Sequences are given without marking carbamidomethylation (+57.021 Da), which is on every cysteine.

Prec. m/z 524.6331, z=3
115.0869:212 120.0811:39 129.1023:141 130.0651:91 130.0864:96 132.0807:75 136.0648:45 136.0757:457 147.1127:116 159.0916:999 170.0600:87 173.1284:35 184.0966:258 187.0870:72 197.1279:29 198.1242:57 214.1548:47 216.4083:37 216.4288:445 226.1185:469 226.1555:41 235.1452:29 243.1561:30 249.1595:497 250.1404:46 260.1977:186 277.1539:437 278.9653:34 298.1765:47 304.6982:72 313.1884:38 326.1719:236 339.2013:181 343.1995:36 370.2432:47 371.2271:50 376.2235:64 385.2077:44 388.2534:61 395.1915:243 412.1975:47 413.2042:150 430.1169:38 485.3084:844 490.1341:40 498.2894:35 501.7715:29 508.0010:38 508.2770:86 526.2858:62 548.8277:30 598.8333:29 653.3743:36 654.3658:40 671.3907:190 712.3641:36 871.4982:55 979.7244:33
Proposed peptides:
- LYVPK(+100.02)SLWPQIK | 99%
Modifications: succinylation on K5 | Chemical formula: C77H118N16O19 | Theoretical neutral mass: 1570.8759 Da | Precursor mass error: +1.0 ppm | Bonds covered: 8 of 11 | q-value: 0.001 | Precursor neutral mass: 1570.877 Da
Identified fragments:
mz,ion
159.0916,immonium W
485.3084,y4
249.1595,a2
226.1185,int. PQ
136.0757,immonium Y
277.1539,b2
395.1915,int. PK(+100.02)S-H2O
326.1719,int. PK(+100.02)
671.3907,y5
260.1977,y2
339.2013,int. PQI
413.2042,int. PK(+100.02)S
129.1023,y1-H2O
147.1127,y1
130.0864,y1-NH3
376.2235,b3
526.2858,int. PK(+100.02)SL
388.2534,y3
198.1242,int. PQ-CO
871.4982,y7
371.2271,y3-NH3
370.2432,y3-H2O
298.1765,int. PK(+100.02)-CO
412.1975,int. WPQ
654.3658,y5-NH3
712.3641,int. PK(+100.02)SLW
243.1561,y4²⁺
197.1279,int. VP
598.8333,y9²⁺

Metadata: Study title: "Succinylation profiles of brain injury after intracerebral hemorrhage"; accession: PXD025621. organism=Mus musculus. Recorded for this sample: strain: C57BL/6; material: brain tissue; treatment: sham (saline injection); time: 3 days after surgery; extract: succinyllysine-enriched peptides. Protein cleavage by trypsin. Fragmentation by HCD; spectra measured on Q Exactive HF.